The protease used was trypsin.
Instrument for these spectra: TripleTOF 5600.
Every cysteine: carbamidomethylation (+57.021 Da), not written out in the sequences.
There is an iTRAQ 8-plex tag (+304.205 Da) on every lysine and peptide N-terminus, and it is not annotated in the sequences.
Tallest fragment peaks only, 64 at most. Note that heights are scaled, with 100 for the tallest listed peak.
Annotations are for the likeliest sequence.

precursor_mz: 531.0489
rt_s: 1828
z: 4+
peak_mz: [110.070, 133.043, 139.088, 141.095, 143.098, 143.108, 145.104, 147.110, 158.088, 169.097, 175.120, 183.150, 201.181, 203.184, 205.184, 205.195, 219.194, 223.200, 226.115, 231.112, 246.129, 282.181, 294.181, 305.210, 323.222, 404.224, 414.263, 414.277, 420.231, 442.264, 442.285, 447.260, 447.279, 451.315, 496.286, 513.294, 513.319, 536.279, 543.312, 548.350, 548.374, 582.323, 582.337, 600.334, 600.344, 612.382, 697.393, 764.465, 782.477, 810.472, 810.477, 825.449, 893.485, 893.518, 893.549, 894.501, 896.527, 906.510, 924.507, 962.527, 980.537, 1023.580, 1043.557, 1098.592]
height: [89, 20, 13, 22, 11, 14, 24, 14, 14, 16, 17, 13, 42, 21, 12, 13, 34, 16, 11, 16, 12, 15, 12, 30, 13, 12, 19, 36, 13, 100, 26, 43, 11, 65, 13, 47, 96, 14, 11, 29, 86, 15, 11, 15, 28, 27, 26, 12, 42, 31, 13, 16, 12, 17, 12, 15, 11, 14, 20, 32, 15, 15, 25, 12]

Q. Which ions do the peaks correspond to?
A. 451.315 = y1+ +K, 548.374 = y2+ +P, 442.264 = b1+ +H, 543.312 = b2+ +T, 600.344 = b3+ +G, 697.393 = b4+ +P, 810.477 = b5+ +I, 536.279 = b7++ +TC, 582.337 = b3-H2O+, 893.518 = b6-H2O+, 447.260 = b6-H2O++, 414.277 = a1+, 782.477 = a5+, 110.070 = immonium H, 133.043 = immonium C(cam), 305.210 = tag ion

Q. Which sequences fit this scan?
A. HTGPITCLQFNPK, very strong

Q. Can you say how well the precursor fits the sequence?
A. Error +0.1 ppm vs. calculated m/z 531.0488.

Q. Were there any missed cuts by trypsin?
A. None.

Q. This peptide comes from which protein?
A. WD repeat domain 82 (WDR82, A0ABI8A4P4), residues 281 to 293.